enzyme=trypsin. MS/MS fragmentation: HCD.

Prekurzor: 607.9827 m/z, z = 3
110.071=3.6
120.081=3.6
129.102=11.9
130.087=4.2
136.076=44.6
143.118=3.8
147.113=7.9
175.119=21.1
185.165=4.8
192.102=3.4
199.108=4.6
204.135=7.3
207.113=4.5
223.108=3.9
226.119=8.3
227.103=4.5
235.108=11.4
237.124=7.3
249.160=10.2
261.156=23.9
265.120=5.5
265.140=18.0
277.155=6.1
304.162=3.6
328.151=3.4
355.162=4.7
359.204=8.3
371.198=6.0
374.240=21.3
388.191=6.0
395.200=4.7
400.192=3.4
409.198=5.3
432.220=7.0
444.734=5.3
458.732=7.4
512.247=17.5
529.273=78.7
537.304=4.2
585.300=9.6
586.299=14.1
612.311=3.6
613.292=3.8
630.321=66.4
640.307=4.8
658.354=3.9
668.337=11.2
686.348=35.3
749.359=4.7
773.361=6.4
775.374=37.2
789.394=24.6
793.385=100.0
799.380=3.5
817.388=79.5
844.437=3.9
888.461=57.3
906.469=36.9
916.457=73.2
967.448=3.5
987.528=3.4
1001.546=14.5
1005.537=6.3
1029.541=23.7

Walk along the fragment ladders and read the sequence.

Precursor m/z = 607.9827, charge = 3+, neutral mass = 1820.926 Da.

We read the y series from the C-terminus, starting from water plus a proton (19.018):
y1 175.119: +156.101 = R
y2 304.162: +129.043 = E
y3 432.220: +128.058 = Q
y4 529.273: +97.053 = P
y5 630.321: +101.048 = T
y6 793.385: +163.064 = Y
y7 906.469: +113.084 = L/I
y8 1005.537: +99.068 = V
End of the y ladder to MH+: 816.40 = residues left unassigned

With a proton (1.007) as the starting point, the b ladder from the N-terminus reads:
b(n) 359.204: +358.197 = residues left unassigned
b(n) 585.300: +226.096 = a gap, perhaps E + P
b(n) 686.348: +101.048 = T
b(n) 817.388: +131.040 = M
b(n) 916.457: +99.069 = V
b(n) 1029.541: +113.084 = L/I

These singly charged ions give only part of the sequence: [358.197][226.096]TMVLYTPQER. Any L could be I.

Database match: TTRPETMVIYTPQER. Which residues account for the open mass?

The gap of 358.197 is TTR, calculated 358.196.
The gap of 226.096 is PE, calculated 226.095.
Its calculated mass is 1820.909 Da, and the precursor gives 1820.926.

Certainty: highly likely
Ions assigned:
y1 175.119
y2 304.162
y3 432.220
y4 529.273
y4(2+) 265.140
y5 630.321
y6 793.385
y7 906.469
y8 1005.537
b3 359.204
b5 585.300
b6 686.348
b7 817.388
b7(2+) 409.198
b8 916.457
b8(2+) 458.732
b9 1029.541
y4-NH3 512.247
y5-H2O 612.311
y5-NH3 613.292
y6-H2O 775.374
y6-H2O(2+) 388.191
y7-H2O 888.461
y7-H2O(2+) 444.734
y8-H2O 987.528
b6-H2O 668.337
b7-H2O 799.380
b7-H2O(2+) 400.192
a6 658.354
a7 789.394
a9 1001.546
int. TP 199.108
int. PQ 226.119
int. PE 227.103
int. YT-CO 237.124
int. IY-CO 249.160
int. YT 265.120
int. IY 277.155
int. PET 328.151
int. PQE 355.162
imm Y 136.076